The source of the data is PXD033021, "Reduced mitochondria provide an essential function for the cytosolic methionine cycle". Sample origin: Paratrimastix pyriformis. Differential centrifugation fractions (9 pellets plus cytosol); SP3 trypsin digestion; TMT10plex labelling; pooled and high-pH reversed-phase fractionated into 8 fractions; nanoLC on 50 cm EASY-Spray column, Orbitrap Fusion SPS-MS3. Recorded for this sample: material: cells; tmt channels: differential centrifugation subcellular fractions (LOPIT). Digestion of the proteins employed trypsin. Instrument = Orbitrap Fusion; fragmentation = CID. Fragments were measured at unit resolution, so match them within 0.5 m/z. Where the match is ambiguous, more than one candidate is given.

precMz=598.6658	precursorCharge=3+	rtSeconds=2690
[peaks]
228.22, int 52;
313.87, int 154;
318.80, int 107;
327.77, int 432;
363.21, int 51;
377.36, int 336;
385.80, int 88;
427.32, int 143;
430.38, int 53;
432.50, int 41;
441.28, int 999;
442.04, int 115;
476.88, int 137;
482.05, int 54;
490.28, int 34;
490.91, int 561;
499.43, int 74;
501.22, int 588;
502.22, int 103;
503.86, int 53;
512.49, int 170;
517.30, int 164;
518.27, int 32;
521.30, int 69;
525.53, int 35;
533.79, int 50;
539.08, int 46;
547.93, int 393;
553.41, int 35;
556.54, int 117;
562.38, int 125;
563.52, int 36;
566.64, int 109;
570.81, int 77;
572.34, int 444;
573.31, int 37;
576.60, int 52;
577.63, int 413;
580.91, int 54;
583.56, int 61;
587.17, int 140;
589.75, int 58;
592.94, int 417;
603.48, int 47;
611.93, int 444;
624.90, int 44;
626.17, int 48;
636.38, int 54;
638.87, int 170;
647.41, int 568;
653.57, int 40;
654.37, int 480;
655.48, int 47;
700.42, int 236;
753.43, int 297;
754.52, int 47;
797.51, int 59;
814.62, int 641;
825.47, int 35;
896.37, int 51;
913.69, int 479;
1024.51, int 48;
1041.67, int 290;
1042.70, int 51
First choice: (+229.16)-TVSHVQVNQAPTQR
Estimated probability: 0.99
Modifications: a TMT 6/10/11-plex tag on the N-terminus
Chemical formula: C73[13C]4H129N24[15N]O24
Mass error: +0.5 ppm
Explained intensity: 75%
Source protein: 60S ribosomal protein L17 (PAPYR_9560, A0ABQ8UDM6)
Taxon: Paratrimastix pyriformis
Explained peaks: 327.77: b4^2, 377.36: b5^2, 430.38: b2, 441.28: b6^2, 490.91: b7^2, 501.22: y4, 502.22: y4 isotope, 512.49: y9-H2O^2, 517.30: b3, 518.27: b3 isotope, 521.30: y9^2, 547.93: b8^2, 570.81: y10^2, 572.34: y5, 573.31: y5 isotope, 592.94: prec-H2O^3, 611.93: b9^2, 636.38: b4-H2O, 647.41: b10^2, 654.37: b4, 655.48: b4 isotope, 700.42: y6, 753.43: b5, 754.52: b5 isotope, 814.62: y7, 913.69: y8, 1024.51: y9-NH3, 1041.67: y9, 1042.70: y9 isotope